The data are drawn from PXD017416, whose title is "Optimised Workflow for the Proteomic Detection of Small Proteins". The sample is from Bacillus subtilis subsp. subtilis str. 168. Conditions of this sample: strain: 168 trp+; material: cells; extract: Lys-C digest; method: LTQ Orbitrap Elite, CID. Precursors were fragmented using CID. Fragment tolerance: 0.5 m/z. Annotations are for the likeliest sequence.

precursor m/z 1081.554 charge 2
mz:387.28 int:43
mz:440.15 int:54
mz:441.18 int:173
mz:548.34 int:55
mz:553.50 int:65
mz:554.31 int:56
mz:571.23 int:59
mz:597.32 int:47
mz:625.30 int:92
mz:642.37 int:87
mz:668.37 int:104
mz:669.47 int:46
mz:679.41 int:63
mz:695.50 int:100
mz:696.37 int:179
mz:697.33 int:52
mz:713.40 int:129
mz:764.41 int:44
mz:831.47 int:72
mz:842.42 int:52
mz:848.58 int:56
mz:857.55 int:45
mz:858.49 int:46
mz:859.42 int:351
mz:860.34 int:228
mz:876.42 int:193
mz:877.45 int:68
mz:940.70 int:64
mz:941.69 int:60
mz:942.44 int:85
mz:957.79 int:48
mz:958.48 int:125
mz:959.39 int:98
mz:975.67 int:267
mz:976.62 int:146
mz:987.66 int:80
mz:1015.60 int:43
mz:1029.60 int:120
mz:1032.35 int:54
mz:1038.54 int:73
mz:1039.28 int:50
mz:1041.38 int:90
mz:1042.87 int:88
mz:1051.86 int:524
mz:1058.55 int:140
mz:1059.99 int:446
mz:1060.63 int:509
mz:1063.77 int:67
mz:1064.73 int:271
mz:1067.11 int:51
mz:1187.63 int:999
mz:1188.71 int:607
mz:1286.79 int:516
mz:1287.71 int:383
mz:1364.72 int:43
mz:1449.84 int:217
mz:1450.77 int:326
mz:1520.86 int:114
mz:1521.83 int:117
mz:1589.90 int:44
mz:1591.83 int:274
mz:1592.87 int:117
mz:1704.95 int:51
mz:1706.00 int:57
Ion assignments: nothing assigned
Putative peptide: unknown
Precursor neutral mass: 2161.093 Da